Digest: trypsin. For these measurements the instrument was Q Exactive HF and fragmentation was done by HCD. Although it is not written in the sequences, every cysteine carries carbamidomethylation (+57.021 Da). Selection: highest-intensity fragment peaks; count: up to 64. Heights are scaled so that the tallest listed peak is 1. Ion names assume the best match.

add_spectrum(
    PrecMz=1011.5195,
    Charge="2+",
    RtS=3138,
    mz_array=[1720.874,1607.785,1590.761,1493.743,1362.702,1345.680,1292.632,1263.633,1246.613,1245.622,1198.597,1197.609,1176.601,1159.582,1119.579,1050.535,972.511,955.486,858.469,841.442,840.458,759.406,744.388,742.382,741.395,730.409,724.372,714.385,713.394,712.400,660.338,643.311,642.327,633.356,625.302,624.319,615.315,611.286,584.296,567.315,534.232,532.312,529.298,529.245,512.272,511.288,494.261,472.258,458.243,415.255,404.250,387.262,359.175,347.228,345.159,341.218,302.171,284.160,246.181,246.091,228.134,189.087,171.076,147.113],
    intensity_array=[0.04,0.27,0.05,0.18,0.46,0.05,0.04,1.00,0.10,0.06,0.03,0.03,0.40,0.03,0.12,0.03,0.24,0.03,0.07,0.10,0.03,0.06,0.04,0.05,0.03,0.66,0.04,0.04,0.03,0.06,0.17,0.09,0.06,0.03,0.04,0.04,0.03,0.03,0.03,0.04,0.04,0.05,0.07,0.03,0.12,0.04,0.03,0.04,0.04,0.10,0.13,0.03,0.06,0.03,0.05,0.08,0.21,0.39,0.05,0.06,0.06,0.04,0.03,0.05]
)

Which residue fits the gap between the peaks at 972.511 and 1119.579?
The peaks are 147.068 apart, matching phenylalanine (F) with residue mass 147.068.

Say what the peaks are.
147.113: y1 +K
246.181: y2 +V
347.228: y3 +T
404.250: y4 +G
532.312: y5 +Q
633.356: y6 +T
730.409: y7 +P
858.469: y8 +Q
972.511: y9 +N
1119.579: y10 +F
1176.601: y11 +G
1263.633: y12 +S
1362.702: y13 +V
1493.743: y14 +M
1607.785: y15 +N
1720.874: y16 +L
189.087: b2 +ST
302.171: b3 +L
415.255: b4 +L
529.298: b5 +N
660.338: b6 +M
759.406: b7 +V
1050.535: b10 +SGF
1292.632: b12 +NQ
712.400: y7-H2O
840.458: y8-H2O
841.442: y8-NH3
955.486: y9-NH3
1159.582: y11-NH3
1245.622: y12-H2O
1246.613: y12-NH3
1345.680: y13-NH3
1590.761: y15-NH3
171.076: b2-H2O
284.160: b3-H2O
511.288: b5-H2O
512.272: b5-NH3
642.327: b6-H2O
643.311: b6-NH3
741.395: b7-H2O
742.382: b7-NH3
387.262: a4
228.134: int. LN
246.091: int. NM
341.218: int. LLN
345.159: int. NMV
359.175: int. LNM
458.243: int. LNMV
472.258: int. LLNM

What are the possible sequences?
STLLNMVSGFNQPTQGTVK
Confidence: 0.99
Lower-ranked matches: none

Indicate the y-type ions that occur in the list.
y1, y2, y3, y4, y5, y6, y7, y8, y9, y10, y11, y12, y13, y14, y15 and y16.

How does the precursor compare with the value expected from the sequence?
The error is -0.4 ppm, given a calculated m/z of 1011.5199.

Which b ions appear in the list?
b2, b3, b4, b5, b6, b7, b10 and b12.